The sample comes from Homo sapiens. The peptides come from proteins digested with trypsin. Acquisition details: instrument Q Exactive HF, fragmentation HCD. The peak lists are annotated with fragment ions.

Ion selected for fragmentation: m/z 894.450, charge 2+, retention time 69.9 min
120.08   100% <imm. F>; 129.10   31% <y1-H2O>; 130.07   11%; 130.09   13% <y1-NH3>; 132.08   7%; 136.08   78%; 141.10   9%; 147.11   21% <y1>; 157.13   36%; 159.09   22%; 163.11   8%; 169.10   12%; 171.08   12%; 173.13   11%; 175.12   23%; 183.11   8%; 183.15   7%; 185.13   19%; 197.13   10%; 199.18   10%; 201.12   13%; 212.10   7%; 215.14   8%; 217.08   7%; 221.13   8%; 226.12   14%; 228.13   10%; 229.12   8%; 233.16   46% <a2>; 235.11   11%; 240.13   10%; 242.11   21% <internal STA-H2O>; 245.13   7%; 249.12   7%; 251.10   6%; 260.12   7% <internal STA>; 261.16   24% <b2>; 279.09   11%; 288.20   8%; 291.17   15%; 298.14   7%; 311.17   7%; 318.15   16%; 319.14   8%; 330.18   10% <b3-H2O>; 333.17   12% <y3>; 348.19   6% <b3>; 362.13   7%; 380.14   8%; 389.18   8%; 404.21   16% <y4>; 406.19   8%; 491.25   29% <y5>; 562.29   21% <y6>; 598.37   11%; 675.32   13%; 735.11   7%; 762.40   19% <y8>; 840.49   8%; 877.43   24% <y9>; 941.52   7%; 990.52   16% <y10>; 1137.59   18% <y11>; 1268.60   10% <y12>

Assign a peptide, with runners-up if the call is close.
LFSTAMFLDSLASAGEK
Probability: 0.99